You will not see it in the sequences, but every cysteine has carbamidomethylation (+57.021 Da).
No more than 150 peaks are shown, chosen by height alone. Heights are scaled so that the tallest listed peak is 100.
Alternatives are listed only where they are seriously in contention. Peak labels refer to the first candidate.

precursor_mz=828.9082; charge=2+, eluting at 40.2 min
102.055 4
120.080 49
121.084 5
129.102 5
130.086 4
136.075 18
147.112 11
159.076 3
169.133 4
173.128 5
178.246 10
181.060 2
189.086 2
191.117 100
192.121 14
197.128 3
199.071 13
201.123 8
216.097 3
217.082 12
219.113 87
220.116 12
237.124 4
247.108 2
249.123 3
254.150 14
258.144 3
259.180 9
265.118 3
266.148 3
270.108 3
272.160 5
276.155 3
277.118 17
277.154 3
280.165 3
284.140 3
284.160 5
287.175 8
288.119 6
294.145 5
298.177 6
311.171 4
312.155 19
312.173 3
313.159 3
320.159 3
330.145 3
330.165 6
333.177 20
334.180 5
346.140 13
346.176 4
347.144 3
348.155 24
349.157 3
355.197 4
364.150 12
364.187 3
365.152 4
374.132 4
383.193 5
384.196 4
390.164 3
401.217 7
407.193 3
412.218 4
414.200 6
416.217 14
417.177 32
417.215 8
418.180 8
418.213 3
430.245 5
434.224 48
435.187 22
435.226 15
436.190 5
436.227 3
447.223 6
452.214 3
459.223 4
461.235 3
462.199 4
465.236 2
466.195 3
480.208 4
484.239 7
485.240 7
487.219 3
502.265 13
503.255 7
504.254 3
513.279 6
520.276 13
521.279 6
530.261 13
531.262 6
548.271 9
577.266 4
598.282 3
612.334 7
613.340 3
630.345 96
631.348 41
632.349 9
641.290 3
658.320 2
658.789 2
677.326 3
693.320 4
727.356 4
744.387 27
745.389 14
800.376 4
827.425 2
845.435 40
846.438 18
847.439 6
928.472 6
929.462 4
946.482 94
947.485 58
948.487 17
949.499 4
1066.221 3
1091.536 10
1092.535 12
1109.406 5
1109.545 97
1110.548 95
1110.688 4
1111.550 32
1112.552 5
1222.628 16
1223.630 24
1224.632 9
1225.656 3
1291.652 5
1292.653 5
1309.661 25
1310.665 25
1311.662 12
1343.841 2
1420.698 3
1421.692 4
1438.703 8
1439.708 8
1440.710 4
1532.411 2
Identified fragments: 147.112 (y1), 276.155 (y2), 333.177 (y3), 434.224 (y4), 630.345 (y6), 744.387 (y7), 845.435 (y8), 946.482 (y9), 1109.545 (y10), 1222.628 (y11), 1309.661 (y12), 1438.703 (y13), 219.113 (b2), 348.155 (b3), 435.187 (b4), 548.271 (b5), 129.102 (y1-H2O), 130.086 (y1-NH3), 258.144 (y2-H2O), 416.217 (y4-H2O), 612.334 (y6-H2O), 727.356 (y7-NH3), 364.187 (y7-NH3++), 928.472 (y9-H2O), 929.462 (y9-NH3), 465.236 (y9-NH3++), 1091.536 (y10-H2O), 1291.652 (y12-H2O), 1420.698 (y13-H2O), 330.145 (b3-H2O), 417.177 (b4-H2O), 530.261 (b5-H2O), 693.320 (b6-H2O), 191.117 (a2), 320.159 (a3), 407.193 (a4), 520.276 (a5), 159.076 (int TG), 169.133 (int PV-CO), 173.128 (int SL-CO), 189.086 (int ES-CO), 197.128 (int PV), 199.071 (int ES-H2O), 201.123 (int SL), 216.097 (int TN), 217.082 (int ES), 237.124 (int YT-CO), 247.108 (int YT-H2O), 249.123 (int FE-CO), 265.118 (int YT), 270.108 (int TGE-H2O), 277.118 (int FE), 277.154 (int LY), 280.165 (int PVT-H2O), 288.119 (int TGE), 298.177 (int PVT), 311.171 (int NPV), 312.155 (int ESL-H2O), 330.165 (int ESL), 346.140 (int FES-H2O), 355.197 (int PVTG), 364.150 (int FES), 412.218 (int TNPV), 414.200 (int TTNP), 480.208 (int YTTN), 484.239 (int PVTGE), 102.055 (imm(E)), 120.080 (imm(F)), 136.075 (imm(Y)), 121.084 (imm(F) M+1), 192.121 (a2 M+1), 220.116 (b2 M+1), 313.159 (int ESL-H2O M+1), 334.180 (y3 M+1), 347.144 (int FES-H2O M+1), 349.157 (b3 M+1), 365.152 (int FES M+1), 418.180 (b4-H2O M+1), 435.226 (y4 M+1), 436.190 (b4 M+1), 436.227 (y4 M+2), 521.279 (a5 M+1), 531.262 (b5-H2O M+1), 613.340 (y6-H2O M+1), 631.348 (y6 M+1), 632.349 (y6 M+2), 745.389 (y7 M+1), 846.438 (y8 M+1), 847.439 (y8 M+2), 947.485 (y9 M+1), 948.487 (y9 M+2), 949.499 (y9 M+3), 1092.535 (y10-H2O M+1), 1110.548 (y10 M+1), 1111.550 (y10 M+2), 1112.552 (y10 M+3), 1223.630 (y11 M+1), 1224.632 (y11 M+2), 1292.653 (y12-H2O M+1), 1310.665 (y12 M+1), 1311.662 (y12 M+2), 1421.692 (y13-H2O M+1), 1439.708 (y13 M+1), 1440.710 (y13 M+2)
Peptide matches:
1. AFESLYTTNPVTGEK | 99%
Modifications: none; Precursor error: -1.5 ppm; Backbone bonds with an ion: 12 of 14; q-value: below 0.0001

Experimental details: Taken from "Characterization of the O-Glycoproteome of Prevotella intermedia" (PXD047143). The sample originates from Prevotella intermedia ATCC 25611 = DSM 20706. Recorded for this sample: strain: ATCC 25611. Proteins were digested with trypsin. Spectra were acquired on Orbitrap Fusion Lumos.